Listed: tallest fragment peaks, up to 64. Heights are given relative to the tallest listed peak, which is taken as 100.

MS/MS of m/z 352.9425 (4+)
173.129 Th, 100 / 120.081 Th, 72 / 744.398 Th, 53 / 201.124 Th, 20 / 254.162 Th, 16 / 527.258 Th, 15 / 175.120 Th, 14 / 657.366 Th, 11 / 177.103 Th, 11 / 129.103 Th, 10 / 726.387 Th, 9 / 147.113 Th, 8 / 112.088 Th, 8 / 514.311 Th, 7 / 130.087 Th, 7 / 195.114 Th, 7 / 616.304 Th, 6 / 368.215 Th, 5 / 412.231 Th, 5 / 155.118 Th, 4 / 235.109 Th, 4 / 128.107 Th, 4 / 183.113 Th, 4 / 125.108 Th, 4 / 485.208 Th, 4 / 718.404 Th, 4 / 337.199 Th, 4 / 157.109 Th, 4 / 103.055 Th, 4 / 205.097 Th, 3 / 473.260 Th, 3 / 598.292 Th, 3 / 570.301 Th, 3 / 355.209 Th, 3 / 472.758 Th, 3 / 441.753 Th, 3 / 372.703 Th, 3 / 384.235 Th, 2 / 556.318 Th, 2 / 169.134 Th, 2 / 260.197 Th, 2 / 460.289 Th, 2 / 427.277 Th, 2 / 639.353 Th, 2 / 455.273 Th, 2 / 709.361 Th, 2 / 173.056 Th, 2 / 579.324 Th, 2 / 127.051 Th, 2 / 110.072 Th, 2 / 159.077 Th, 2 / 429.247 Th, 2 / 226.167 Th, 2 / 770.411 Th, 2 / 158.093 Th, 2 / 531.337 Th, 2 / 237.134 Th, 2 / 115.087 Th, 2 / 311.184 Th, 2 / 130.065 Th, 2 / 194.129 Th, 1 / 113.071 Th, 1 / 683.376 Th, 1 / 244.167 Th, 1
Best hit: RPTGDFGFSLRR
Estimated probability: 99%
PTMs: none
Formula: C62H97N21O17
Monoisotopic mass: 1407.7371 Da
Error: +2.7 ppm
Backbone bonds with an ion: 7 of 11
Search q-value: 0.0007
Source protein: Unconventional myosin-XVIIIa (MYO18A, Q92614)
Location: 226-237
Protein's organism: Homo sapiens
Neutral mass: 1407.741 Da
Residues whose order the peaks leave open: R1-P2, G7-F8, S9-R11
Ions assigned:
175.120	y1
531.337	y4
368.215	y6^2+
441.753	y7^2+
254.162	b2
355.209	b3
412.231	b4
527.258	b5
157.109	y1-H2O
158.093	y1-NH3
427.277	y3-NH3
514.311	y4-NH3
718.404	y6-NH3
237.134	b2-NH3
337.199	b3-H2O
226.167	a2
384.235	a4
112.088	R-NH3 immonium
120.081	F immonium

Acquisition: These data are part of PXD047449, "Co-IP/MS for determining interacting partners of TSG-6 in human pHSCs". Origin (species): Homo sapiens. Sample conditions: material: primary hepatic stellate cells; treatment: vehicle (PBS); time: 1 h; extract: anti-His tag co-immunoprecipitation. The protease used was trypsin. The spectra come from Orbitrap Fusion, and fragmentation was by HCD.